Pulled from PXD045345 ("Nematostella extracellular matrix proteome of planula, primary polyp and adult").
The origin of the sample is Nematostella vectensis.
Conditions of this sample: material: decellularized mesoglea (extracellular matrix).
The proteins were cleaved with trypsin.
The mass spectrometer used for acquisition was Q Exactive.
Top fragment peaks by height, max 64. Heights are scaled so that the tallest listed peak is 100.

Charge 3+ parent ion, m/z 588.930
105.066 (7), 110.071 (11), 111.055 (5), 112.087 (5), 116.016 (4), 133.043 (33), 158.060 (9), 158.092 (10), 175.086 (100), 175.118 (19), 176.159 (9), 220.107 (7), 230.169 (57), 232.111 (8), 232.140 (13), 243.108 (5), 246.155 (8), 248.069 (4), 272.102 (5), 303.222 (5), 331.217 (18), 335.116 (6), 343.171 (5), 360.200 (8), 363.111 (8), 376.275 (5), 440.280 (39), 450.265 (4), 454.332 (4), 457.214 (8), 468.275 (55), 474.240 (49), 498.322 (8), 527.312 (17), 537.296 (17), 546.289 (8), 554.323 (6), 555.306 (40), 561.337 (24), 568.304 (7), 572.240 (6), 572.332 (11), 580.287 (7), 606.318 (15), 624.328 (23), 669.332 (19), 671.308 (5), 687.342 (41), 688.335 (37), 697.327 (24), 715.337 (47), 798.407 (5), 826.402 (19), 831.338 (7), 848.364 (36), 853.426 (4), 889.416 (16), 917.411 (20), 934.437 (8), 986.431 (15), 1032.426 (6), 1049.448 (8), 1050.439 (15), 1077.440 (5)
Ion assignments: 175.12: y(1) +R, 232.14: y(2) +G, 360.20: y(3) +Q, 474.24: y(4) +N, 688.34: y(6) +VD, 848.36: y(7) +C(cam), 1050.44: y(8) +W(ox), 331.22: b(1) +(tmt)-T, 468.28: b(2) +H, 555.31: b(3) +S, 715.34: b(4) +C(cam), 917.41: b(5) +W(ox), 1077.44: b(6) +C(cam), 158.09: y(1)-NH3, 343.17: y(3)-NH3, 457.21: y(4)-NH3, 572.24: y(5)-NH3, 671.31: y(6)-NH3, 831.34: y(7)-NH3, 1032.43: y(8)-H2O, 450.27: b(2)-H2O, 537.30: b(3)-H2O, 697.33: b(4)-H2O, 303.22: a(1), 440.28: a(2), 527.31: a(3), 687.34: a(4), 889.42: a(5), 1049.45: a(6), 243.11: NQ internal, 248.07: SC(cam) internal, 335.12: C(cam)W(ox)-CO internal, 363.11: C(cam)W(ox) internal, 110.07: immonium H, 112.09: immonium R-NH3, 133.04: immonium C(cam), 230.17: cleaved tag
Peptide: (tmt)-THSC(cam)W(ox)C(cam)VDNQGR (90%)
Elemental formula: C68[13C]4H110N23[15N]O24S2; Matched intensity: 67%; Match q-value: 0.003; Protein match: Thyroglobulin type-1 domain-containing protein (NEMVEDRAFT_v1g107566, A7S7C0); Location: 40-51; Neutral mass: 1763.768 Da; Stretches of unproven order: V7-D8